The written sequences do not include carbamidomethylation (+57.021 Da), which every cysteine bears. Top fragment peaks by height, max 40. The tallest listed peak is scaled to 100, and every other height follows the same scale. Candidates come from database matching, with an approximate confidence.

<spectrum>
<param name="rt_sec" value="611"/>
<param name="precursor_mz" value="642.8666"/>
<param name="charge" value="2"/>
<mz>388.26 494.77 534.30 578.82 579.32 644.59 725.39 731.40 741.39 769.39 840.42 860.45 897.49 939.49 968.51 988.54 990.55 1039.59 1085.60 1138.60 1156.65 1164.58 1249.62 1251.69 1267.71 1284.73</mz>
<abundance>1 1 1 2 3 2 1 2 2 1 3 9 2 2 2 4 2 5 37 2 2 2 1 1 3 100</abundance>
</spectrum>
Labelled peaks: 388.26 y4; 731.40 y7; 860.45 y8; 988.54 y9; 494.77 y9^2; 1085.60 y10; 1156.65 y11; 578.82 y11^2; 897.49 b8; 968.51 b9; 1138.60 b11; 534.30 y10-H2O^2; 1284.73 precursor
Possible sequences:
1. KAPKEDIDAAVK [secure]
Modified residues: none; Error: +7.9 ppm; Bond coverage: 8 of 11; Protein match: Bifunctional glutamate/proline--tRNA ligase (Eprs1, Q8CGC7); Taxon: Mus musculus; Precursor neutral mass: 1283.719 Da; Residues the ladder does not order: D6-D8, A10-V11

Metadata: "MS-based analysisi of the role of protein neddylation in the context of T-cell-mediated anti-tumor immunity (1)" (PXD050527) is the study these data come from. The sample comes from Mus musculus. Sample details: extract: SDS-PAGE lane, in-gel tryptic digest. Proteolysis: trypsin. Mass spectrometer: timsTOF Pro.